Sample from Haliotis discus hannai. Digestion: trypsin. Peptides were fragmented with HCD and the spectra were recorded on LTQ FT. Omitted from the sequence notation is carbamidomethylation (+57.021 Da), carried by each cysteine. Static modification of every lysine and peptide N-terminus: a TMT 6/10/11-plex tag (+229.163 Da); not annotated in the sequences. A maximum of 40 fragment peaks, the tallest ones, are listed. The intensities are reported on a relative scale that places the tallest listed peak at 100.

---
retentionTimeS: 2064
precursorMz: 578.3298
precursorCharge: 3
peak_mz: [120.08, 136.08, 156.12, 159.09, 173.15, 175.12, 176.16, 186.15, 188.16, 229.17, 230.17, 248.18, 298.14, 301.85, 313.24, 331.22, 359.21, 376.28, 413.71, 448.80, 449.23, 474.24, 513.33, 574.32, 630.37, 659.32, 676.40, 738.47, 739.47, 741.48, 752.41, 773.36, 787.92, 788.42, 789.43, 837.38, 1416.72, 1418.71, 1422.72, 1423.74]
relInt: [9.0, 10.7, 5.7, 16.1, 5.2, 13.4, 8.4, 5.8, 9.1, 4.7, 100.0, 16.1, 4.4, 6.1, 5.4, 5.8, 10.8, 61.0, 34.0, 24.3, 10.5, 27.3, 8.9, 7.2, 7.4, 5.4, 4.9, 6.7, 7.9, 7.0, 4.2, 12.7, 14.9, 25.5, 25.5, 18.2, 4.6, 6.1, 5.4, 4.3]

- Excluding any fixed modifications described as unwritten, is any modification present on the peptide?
  No.

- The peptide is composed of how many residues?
  Residues: 8.

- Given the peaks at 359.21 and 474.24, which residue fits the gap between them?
  The gap equals 115.03 and corresponds to aspartate (D), which has a residue mass of 115.03.

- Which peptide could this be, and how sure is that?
  EDTFDYKK
Assignment confidence: highly likely, 95%

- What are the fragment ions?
  230.17 [intact tag]; 376.28 [y(1)]; 474.24 [b(2)]; 448.80 [y(3)(2+)]; 837.38 [b(5)]; 359.21 [b(1)]; 136.08 [Y immonium]; 120.08 [F immonium]; 630.37 [y(6)(2+)]; 331.22 [a(1)]